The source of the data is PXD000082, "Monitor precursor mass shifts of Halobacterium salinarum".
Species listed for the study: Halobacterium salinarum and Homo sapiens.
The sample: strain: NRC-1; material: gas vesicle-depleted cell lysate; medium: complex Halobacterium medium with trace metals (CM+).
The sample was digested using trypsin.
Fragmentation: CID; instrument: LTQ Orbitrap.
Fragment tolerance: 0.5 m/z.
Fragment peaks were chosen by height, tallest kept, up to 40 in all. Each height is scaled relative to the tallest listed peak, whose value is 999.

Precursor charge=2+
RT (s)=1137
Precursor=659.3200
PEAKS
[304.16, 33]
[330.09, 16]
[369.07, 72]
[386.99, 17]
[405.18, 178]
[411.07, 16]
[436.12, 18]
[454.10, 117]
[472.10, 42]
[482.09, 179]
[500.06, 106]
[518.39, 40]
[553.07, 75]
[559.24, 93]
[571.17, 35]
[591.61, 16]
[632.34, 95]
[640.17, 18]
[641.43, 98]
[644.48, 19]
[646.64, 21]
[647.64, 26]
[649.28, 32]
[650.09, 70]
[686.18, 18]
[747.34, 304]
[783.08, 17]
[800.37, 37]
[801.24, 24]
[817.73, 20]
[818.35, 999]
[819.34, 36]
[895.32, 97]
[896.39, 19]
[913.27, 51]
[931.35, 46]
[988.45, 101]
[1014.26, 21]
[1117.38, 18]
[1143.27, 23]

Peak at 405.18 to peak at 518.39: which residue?
The gap amounts to 113.21; the matching residue is leucine or isoleucine (L/I) at residue mass 113.08.

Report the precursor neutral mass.
Evaluating 2 × (m/z − 1.00728) gives 1316.625 Da.

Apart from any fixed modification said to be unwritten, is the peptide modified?
None to report.

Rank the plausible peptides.
EAEGIADNITER (very high, 99%)

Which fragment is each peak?
* 304.16 = y2 +ER
* 405.18 = y3 +T
* 518.39 = y4 +I
* 632.34 = y5 +N
* 747.34 = y6 +D
* 818.35 = y7 +A
* 931.35 = y8 +I
* 988.45 = y9 +G
* 559.24 = y10^2 +E
* 500.06 = b5
* 571.17 = b6 +A
* 1014.26 = b10
* 1143.27 = b11 +E
* 369.07 = b4-18
* 482.09 = b5-18
* 553.07 = b6-18
* 895.32 = b9-18
* 472.10 = a5
* 819.34 = y7 M+1

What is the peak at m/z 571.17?
m/z: 571.17 | Ion: b6 | Description: the first 6 residues (EAEGIA), charge 1+

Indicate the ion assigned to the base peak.
The signal at m/z 818.35 is annotated y7: the last 7 residues (ADNITER), charge 1+.

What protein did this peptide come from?
Cell division protein FtsZ 2 (ftsZ2, P0DMR7, Halobacterium salinarum), residues 291 to 302.